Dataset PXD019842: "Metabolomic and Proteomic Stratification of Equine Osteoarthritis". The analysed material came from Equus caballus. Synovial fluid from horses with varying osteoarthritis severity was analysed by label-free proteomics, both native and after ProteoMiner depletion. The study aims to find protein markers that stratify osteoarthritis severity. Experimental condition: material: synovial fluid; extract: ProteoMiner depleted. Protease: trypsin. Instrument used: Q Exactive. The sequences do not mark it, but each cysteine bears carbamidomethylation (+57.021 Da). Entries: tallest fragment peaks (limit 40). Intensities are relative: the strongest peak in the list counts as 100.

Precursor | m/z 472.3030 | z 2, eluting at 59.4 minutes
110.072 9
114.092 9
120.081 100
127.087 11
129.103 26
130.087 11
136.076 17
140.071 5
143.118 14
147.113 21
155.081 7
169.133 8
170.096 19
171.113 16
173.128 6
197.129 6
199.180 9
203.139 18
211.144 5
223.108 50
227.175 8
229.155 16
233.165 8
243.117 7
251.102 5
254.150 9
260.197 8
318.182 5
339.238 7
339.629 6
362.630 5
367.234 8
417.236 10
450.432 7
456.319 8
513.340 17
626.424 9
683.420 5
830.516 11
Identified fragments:
y1+ 147.11
y2+ 260.20
y4+ 456.32
y5+ 513.34
y6+ 626.42
y8+ 830.52
b2+ 171.11
b3+ 318.18
y1-H2O+ 129.10
y1-NH3+ 130.09
a2+ 143.12
internal GP-CO 127.09
internal GP 155.08
internal PV-CO 169.13
internal PV 197.13
internal GPV 254.15
internal LGPV 367.23
Imm-F 120.08
Likeliest peptide: LGFLGPVIK
Assignment confidence: 0.99
Formula: C47H78N10O10; Theoretical neutral mass: 942.5902 Da; Backbone bonds with an ion: 7 of 8; Order not fixed by the main ion series: P6-V7